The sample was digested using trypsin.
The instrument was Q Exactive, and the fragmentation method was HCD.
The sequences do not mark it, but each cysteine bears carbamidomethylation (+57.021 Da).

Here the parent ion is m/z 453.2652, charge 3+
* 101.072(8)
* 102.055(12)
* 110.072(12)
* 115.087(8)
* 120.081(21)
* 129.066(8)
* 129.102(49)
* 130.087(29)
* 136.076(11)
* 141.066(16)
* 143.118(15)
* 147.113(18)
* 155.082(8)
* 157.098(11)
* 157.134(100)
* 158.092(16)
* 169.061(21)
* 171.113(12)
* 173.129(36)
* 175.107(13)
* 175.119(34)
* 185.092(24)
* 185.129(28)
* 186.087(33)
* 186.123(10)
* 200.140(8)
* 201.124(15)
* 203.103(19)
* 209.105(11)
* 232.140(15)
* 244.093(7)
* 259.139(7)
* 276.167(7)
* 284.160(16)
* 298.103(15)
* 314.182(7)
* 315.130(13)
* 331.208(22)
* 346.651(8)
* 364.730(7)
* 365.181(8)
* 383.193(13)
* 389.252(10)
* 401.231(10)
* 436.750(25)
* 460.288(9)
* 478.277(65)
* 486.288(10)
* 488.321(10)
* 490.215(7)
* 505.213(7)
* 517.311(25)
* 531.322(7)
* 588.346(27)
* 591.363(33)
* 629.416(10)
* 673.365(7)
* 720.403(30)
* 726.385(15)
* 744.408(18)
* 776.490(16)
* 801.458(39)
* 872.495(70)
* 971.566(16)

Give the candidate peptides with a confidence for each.
ALTTVAGNVRLDK (confidence 0.99)

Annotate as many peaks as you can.
ion	m/z
y1	147.113
y4	531.322
y7	801.458
y7 2+	401.231
y8	872.495
y8 2+	436.750
y9	971.566
b2	185.129
b5	486.288
y1-H2O	129.102
y1-NH3	130.087
a2	157.134

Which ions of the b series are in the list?
b2 and b5.

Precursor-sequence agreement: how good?
Theory gives m/z 453.2648; the error is then +0.9 ppm.

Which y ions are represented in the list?
y1, y4, y7, y8 and y9.

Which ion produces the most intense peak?
m/z 157.134 is assigned as a2, that is, the first 2 residues (AL), charge 1+, minus CO.